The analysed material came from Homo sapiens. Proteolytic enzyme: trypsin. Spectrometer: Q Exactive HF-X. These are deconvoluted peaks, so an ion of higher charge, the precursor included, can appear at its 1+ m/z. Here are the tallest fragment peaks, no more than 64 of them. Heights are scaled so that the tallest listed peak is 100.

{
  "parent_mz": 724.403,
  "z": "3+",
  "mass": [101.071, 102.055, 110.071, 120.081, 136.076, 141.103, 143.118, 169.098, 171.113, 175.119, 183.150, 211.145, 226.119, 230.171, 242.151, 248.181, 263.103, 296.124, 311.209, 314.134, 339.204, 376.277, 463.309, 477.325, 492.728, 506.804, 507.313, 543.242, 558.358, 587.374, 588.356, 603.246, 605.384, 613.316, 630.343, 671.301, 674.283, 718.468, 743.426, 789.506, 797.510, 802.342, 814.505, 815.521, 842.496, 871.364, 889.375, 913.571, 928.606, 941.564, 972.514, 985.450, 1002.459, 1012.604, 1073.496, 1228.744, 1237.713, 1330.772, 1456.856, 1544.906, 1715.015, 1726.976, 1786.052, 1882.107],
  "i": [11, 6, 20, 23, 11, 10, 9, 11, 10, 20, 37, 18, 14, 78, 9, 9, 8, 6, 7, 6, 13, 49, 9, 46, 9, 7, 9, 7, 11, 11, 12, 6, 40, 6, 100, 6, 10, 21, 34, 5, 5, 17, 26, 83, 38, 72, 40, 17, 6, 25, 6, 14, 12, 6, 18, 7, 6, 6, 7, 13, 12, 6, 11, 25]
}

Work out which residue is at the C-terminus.
K = lysine.

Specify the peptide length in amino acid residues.
A total of 19 residues.

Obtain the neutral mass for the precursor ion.
From (m/z − 1.00728) × 3 we get 2170.187 Da.

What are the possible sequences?
1) MPSESAAQSLAVALPLQTK(+229.16) - 99%

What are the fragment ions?
y5	815.521
cleaved tag	230.171
b9-H2O	871.364
y1	376.277
y2	477.325
b9	889.375
y3	605.384
y4	718.468
b11	1073.496
b8	802.342
internal PLQ	339.204
y3-NH3	588.356
b10	1002.459
imm. Q	101.071
y3-H2O	587.374
b7	674.283
internal AVA	242.151
internal PSESAA	543.242
b6	603.246
internal PSE	314.134
internal PSE-H2O	296.124
y6	928.606
imm. E	102.055
y5-H2O	797.510

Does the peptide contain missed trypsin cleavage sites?
The peptide contains none.

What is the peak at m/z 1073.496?
m/z 1073.496 is b11: the first 11 residues (MPSESAAQSLA), charge 1+.